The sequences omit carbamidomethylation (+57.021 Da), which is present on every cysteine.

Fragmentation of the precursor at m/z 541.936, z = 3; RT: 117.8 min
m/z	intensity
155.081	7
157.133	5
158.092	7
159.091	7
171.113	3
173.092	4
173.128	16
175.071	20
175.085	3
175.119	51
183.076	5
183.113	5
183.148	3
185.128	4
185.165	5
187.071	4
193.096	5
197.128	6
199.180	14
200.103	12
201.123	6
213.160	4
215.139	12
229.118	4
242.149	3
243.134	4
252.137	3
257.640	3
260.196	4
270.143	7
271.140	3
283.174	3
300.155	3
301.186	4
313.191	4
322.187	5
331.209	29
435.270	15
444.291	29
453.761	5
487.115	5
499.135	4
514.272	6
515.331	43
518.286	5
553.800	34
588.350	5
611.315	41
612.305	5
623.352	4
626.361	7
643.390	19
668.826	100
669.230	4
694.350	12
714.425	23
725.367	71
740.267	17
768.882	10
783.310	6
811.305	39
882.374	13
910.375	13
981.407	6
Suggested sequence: SSLDDAEAVAQALGVR with a sodium ion in place of a proton (+21.982 Da); the site is not settled
Assignment confidence: 90%
Measured neutral mass: 1622.786 Da
Ions assigned:
175.119,y1 +R
331.209,y3 +GV
444.291,y4 +L
515.331,y5 +A
643.390,y6 +Q
714.425,y7 +A
518.286,y10++ +E(na)AV
553.800,y11++ +A
611.315,y12++ +D
668.826,y13++ +D
725.367,y14++ +L
768.882,y15++ +S
175.071,b2 +SS
740.267,b7
811.305,b8 +A
910.375,b9 +V
981.407,b10 +A
158.092,y1-NH3
626.361,y6-NH3
270.143,b3-H2O
783.310,a8
157.133,AL-CO internal
171.113,AV internal
173.128,SL-CO internal
183.113,SL-H2O internal
185.128,AL internal
187.071,DA internal
200.103,AQ internal
201.123,SL internal
229.118,LD internal
242.149,AVA internal
271.140,AQA internal

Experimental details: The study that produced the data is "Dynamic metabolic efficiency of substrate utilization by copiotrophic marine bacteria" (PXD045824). Organisms in this study: Alteromonas macleodii and Ruegeria pomeroyi DSS-3. Recorded for this sample: strain: DSS-3; material: cells; medium: acetate. Proteins were digested with trypsin. Acquired on Orbitrap Fusion.